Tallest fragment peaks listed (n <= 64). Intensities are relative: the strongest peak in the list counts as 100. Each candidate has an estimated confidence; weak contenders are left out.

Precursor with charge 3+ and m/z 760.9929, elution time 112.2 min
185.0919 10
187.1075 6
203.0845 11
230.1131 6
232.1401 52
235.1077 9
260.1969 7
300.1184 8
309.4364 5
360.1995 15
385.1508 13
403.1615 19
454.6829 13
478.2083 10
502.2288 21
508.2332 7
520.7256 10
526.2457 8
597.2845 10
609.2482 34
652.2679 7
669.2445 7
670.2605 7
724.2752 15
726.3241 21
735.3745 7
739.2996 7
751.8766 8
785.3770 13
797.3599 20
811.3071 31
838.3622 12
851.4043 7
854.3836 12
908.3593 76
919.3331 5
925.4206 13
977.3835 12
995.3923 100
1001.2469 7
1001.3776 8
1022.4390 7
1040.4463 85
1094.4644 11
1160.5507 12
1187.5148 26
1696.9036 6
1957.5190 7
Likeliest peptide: MAVSHAEAGADFVSPSDMMDGR (99%)
Precursor mass error: -1.8 ppm
Matched intensity: 74%
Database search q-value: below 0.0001
From protein: Delta-aminolevulinic acid dehydratase (hemB, Q8KCJ0)
Position in protein: 155-176
Organism: Chlorobaculum tepidum
Marked peaks: 232.14 [y2] | 478.21 [y4] | 609.25 [y5] | 724.28 [y6] | 811.31 [y7] | 908.36 [y8] | 454.68 [y8^2+] | 995.39 [y9] | 1094.46 [y10] | 203.08 [b2] | 526.25 [b5] | 597.28 [b6] | 726.32 [b7] | 797.36 [b8] | 854.38 [b9] | 925.42 [b10] | 1040.45 [b11] | 520.73 [b11^2+] | 1187.51 [b12] | 977.38 [y9-H2O] | 508.23 [b5-H2O] | 1022.44 [b11-H2O] | 185.09 [internal-SP] | 187.11 [internal-VS] | 300.12 [internal-PSD]

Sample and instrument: Species of origin: Chlorobaculum tepidum TLS. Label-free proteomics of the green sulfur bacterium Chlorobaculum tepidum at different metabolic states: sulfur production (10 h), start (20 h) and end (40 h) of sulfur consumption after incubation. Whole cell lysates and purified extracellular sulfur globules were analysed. Sample details: material: whole cell lysate; time: 40 hours post incubation. Digestion was done with trypsin. Fragmentation = HCD.